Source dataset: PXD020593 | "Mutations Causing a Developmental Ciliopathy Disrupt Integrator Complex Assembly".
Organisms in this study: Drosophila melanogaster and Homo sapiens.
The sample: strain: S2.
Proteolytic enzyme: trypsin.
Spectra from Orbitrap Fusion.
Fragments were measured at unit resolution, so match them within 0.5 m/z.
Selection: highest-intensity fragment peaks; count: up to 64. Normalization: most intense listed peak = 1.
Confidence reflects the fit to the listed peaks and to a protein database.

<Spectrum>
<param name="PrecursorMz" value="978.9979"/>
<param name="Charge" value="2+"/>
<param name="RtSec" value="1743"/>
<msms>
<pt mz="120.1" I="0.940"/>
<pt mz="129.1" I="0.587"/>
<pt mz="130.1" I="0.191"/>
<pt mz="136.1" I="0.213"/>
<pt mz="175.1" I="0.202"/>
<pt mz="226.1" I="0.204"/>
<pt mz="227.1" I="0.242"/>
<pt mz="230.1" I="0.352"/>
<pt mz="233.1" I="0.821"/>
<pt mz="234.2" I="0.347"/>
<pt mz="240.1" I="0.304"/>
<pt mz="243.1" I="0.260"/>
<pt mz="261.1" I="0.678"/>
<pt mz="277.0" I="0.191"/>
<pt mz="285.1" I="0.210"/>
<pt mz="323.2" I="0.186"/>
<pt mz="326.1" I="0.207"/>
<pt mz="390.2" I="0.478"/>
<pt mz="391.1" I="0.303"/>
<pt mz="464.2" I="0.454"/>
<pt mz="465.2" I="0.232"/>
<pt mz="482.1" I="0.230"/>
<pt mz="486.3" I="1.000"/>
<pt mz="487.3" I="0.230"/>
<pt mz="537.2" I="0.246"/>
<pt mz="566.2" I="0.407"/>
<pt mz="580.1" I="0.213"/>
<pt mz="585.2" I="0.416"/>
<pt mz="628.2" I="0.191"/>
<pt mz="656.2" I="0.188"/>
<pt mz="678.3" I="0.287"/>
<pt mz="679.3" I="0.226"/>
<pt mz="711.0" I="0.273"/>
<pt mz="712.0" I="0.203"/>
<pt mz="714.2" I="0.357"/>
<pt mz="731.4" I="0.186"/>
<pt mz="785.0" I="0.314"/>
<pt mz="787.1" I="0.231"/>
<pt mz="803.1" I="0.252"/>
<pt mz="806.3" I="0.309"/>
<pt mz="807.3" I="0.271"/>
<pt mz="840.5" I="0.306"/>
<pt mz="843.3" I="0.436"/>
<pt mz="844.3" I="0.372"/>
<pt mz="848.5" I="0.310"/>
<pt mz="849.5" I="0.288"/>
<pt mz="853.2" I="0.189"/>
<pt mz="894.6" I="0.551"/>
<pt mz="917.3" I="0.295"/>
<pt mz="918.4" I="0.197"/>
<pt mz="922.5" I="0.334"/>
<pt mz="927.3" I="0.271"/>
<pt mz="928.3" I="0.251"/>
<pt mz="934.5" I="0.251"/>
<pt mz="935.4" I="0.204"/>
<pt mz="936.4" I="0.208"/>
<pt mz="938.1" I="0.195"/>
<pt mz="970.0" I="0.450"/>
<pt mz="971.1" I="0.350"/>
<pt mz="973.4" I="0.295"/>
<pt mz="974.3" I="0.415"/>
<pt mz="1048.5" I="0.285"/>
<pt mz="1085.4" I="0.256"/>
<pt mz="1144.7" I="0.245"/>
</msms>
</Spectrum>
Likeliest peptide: IFEFFGMNKEEVPTIR - 99%
Molecular formula: C91H137N21O25S; Matched intensity: 37%; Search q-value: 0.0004; Source protein: Protein disulfide-isomerase (Pdi, P54399); Neutral mass: 1955.981 Da
Peak annotations: 175.1 is y1+, 486.3 is y4+, 585.2 is y5+, 714.2 is y6+, 843.3 is y7+, 1085.4 is y9+, 711.0 is y12++, 922.5 is y15++, 261.1 is b2+, 390.2 is b3+, 537.2 is b4+, 243.1 is b2-H2O+, 233.1 is a2+, 656.2 is a5+, 970.0 is precursor-H2O++, 120.1 is imm(F), 487.3 is y4+ isotope